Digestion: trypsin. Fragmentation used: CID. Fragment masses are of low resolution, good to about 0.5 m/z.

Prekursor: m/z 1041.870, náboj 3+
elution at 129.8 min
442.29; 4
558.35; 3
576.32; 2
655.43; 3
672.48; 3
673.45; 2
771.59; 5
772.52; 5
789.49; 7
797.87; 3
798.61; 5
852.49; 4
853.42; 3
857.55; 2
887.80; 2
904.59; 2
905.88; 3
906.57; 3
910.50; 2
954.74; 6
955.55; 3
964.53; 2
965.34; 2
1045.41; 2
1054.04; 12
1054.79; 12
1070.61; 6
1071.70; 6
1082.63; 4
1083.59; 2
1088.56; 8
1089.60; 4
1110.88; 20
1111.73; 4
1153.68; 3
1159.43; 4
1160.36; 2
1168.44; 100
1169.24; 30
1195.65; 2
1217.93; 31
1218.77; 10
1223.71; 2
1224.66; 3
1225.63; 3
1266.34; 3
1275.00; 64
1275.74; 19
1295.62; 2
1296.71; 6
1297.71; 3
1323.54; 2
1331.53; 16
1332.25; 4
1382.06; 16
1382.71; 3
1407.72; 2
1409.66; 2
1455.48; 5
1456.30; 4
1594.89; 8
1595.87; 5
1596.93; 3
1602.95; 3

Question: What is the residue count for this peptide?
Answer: It has 28 residues.

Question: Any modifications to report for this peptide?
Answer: No modification to report.

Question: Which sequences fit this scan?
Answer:
#1 TLFTLNVDLAPQTDGLQTLTEFRDTEGK	99%

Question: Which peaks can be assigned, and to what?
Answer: b5-H2O 558.35; b5 576.32; b6-H2O 672.48; b7-H2O 771.59; b7 789.49; y14^2+ 797.87; y7 852.49; y7 isotope 853.42; b8 904.59; y19^2+ 1054.04; b10-H2O 1070.61; y9 1082.63; y9 isotope 1083.59; b10 1088.56; b10 isotope 1089.60; y20^2+ 1110.88; y21^2+ 1168.44; y10 1195.65; y22^2+ 1217.93; y23^2+ 1275.00; y24^2+ 1331.53; y25^2+ 1382.06; y12-NH3 1407.72; y26^2+ 1455.48; y14 1594.89; y14 isotope 1595.87

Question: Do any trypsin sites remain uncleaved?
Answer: Count: 1. Location: after R23.

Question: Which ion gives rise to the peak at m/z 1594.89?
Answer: The peak at m/z 1594.89 is assigned to y14, which represents the last 14 residues (GLQTLTEFRDTEGK), charge 1+.

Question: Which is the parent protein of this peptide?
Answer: DUF3108 domain-containing protein (Bd2103, Q6MLB1, Bdellovibrio bacteriovorus), residues 51 to 78.